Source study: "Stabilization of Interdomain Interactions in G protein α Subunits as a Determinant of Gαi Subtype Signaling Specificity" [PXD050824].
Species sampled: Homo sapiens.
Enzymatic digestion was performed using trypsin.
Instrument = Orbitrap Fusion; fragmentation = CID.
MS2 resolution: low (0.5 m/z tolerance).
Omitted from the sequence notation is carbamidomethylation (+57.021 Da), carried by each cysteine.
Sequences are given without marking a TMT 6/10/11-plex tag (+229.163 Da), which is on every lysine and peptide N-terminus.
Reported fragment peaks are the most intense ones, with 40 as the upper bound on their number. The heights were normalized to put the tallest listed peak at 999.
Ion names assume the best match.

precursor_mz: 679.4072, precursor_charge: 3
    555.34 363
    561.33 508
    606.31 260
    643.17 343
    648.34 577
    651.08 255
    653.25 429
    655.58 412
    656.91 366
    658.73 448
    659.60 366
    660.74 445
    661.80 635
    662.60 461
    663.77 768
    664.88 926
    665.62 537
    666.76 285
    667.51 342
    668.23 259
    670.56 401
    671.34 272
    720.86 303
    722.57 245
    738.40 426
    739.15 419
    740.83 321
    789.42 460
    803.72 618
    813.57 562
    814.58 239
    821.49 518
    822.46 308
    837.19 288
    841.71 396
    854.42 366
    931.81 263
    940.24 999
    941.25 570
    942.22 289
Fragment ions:
mz,ion
813.57,y5
738.40,y11^2
561.33,b3 +TVM
821.49,b5 +PY
931.81,b13^2
814.58,y5 13C
822.46,b5 13C
Best match: TVMPYISTTPAKLR - 90%
PTMs: only the fixed ones | Formula: C87[13C]8H160N20[15N]2O24S | Error: +4.5 ppm | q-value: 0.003 | Source protein: Integrin beta-1 (ITGB1, P05556) | Position in protein: 191-204 | Species: Homo sapiens